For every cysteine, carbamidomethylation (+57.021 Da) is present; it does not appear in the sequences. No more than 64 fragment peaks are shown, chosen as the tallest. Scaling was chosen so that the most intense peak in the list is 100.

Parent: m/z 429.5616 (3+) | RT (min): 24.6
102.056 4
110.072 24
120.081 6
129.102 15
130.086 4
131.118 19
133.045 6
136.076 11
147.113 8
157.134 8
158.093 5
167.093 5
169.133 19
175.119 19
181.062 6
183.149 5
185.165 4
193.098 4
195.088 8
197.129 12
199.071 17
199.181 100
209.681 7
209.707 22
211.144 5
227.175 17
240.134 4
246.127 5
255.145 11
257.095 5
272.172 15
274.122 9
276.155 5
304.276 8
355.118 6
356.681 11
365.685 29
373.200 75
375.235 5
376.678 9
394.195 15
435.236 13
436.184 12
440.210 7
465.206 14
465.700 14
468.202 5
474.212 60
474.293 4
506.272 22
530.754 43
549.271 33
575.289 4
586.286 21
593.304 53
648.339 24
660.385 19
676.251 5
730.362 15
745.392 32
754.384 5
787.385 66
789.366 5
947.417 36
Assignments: 175.119 -> y1+ | 272.172 -> y2+ | 435.236 -> y3+ | 506.272 -> y4+ | 593.304 -> y5+ | 730.362 -> y6+ | 365.685 -> y6++ | 787.385 -> y7+ | 394.195 -> y7++ | 947.417 -> y8+ | 474.212 -> y8++ | 530.754 -> y9++ | 227.175 -> b2+ | 158.093 -> y1-NH3+ | 255.145 -> y2-NH3+ | 575.289 -> y5-H2O+ | 356.681 -> y6-H2O++ | 465.206 -> y8-H2O++ | 465.700 -> y8-NH3++ | 199.181 -> a2+ | 167.093 -> internal GH-CO | 195.088 -> internal GH | 246.127 -> internal IC-CO | 274.122 -> internal IC | 355.118 -> internal CGH | 468.202 -> internal ICGH | 110.072 -> imm(H) | 133.045 -> imm(C(cam)) | 136.076 -> imm(Y)
Best hit: LIICGHSAYPR
ID confidence: 99%
Close rivals: n/a
Share of listed intensity explained: 59%
Protein: Serine hydroxymethyltransferase (TGGT1_234190, S7UVS8)
Protein positions: 325-335
Neutral mass: 1285.663 Da

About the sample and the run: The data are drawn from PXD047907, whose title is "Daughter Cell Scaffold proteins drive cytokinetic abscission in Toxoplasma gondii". Source species: Toxoplasma gondii GT1. Recorded for this sample: material: tachyzoites. The peptides result from digestion with trypsin. Instrument | Q Exactive.